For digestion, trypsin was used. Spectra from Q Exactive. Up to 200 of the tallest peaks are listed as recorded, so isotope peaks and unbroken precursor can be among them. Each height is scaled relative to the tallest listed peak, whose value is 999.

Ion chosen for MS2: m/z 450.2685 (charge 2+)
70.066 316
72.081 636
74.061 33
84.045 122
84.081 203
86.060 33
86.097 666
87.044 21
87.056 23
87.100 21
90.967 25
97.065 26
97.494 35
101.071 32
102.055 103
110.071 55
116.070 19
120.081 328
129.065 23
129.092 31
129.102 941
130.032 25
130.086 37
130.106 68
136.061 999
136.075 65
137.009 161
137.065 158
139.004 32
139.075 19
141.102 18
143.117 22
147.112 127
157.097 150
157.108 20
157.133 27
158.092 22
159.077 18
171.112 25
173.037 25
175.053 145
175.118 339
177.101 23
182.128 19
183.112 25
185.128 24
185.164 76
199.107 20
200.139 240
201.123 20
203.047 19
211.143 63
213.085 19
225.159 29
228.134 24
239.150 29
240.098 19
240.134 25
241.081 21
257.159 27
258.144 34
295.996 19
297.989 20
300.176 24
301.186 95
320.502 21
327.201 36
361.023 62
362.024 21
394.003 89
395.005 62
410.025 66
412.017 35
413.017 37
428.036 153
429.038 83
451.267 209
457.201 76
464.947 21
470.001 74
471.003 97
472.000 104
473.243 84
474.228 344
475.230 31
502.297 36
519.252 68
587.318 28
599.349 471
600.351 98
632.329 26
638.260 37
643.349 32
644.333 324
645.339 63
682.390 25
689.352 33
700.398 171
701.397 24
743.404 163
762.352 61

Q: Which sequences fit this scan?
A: AKTPLVDR (good, 90%)

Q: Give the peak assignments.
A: 70.066 immonium P, 72.081 immonium V, 74.061 immonium T, 84.081 immonium K-NH3, 86.097 immonium L/I, 87.100 immonium L/I isotope, 157.108 y1-H2O, 158.092 y1-NH3, 175.118 y1, 182.128 b2-H2O, 183.112 b2-NH3, 200.139 b2, 300.176 y5^2+, 301.186 b3, 327.201 KTP internal, 502.297 y4, 599.349 y5, 600.351 y5 isotope, 682.390 y6-H2O, 700.398 y6, 701.397 y6 isotope

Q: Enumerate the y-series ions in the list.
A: y1, y4, y5 and y6.

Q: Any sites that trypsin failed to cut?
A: It contains 1, located after K2.